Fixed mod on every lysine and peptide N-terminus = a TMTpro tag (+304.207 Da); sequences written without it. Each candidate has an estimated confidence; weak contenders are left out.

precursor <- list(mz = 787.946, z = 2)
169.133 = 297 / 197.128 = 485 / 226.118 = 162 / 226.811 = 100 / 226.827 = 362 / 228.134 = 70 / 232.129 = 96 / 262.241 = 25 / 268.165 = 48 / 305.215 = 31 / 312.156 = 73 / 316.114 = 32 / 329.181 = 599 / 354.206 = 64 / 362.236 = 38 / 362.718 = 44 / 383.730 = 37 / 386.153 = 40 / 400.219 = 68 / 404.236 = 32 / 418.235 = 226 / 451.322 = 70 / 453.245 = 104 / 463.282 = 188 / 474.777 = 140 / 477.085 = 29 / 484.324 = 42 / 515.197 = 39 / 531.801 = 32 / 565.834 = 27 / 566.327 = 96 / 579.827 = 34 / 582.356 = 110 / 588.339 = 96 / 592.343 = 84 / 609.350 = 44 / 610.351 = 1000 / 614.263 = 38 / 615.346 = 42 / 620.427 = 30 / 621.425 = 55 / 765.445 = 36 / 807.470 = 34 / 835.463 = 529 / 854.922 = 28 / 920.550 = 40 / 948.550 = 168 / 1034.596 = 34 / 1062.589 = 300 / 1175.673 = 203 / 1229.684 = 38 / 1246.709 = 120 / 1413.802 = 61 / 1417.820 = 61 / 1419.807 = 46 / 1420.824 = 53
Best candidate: GTFPQLNLAPVN, probability 99%
Chemical formula: C66[13C]7H116N16[15N]2O20; Matched intensity: 72%; Observed mass: 1573.877 Da; Peptide ends: one end was not made by the enzyme; Order not shown by the fragments: P4-Q5, V11-N12
Peaks accounted for: b3 = 610.35 | y3 = 329.18 | b5 = 835.46 | PV internal = 197.13 | b7 = 1062.59 | PV-CO internal = 169.13 | b8 = 1175.67 | b2 = 463.28 | b6 = 948.55 | PQ internal = 226.12 | b9 = 1246.71 | a3 = 582.36 | PQLN internal = 453.25 | PQLNL internal = 566.33 | y2 = 232.13 | b3-H2O = 592.34 | y3-NH3 = 312.16 | LN internal = 228.13 | y4 = 400.22 | APV internal = 268.17 | a6 = 920.55 | b1 = 362.24 | b9-NH3 = 1229.68 | a5 = 807.47 | a7 = 1034.60 | intact tag = 305.22

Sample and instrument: The protein sample was treated with trypsin for digestion. Tandem mass spectra were obtained on Orbitrap Fusion Lumos.